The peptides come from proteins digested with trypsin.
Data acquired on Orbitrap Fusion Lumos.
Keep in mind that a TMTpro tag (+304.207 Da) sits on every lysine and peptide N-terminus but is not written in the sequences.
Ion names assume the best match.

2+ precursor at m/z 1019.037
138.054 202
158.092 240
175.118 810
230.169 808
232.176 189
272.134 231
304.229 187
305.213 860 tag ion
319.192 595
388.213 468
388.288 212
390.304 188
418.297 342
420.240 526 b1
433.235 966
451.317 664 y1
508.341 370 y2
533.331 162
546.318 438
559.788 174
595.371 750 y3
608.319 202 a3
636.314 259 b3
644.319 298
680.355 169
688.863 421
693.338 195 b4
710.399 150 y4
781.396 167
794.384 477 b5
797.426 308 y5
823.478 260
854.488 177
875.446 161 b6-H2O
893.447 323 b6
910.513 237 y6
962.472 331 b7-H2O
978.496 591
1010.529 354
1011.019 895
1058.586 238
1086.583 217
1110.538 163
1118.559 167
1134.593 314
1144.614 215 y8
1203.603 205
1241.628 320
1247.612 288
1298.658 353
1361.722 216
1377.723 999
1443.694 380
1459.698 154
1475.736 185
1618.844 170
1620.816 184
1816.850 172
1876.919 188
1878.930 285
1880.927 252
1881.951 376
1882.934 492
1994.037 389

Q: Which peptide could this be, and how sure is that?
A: DSEGTVSFLSDSGK
Estimated confidence: 99%

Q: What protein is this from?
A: cGMP-specific 3',5'-cyclic phosphodiesterase (Pde5a, Q8CG03), residues 107 to 120.

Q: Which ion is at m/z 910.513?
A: m/z 910.513 is due to y6, that is, the last 6 residues (LSDSGK), charge 1+.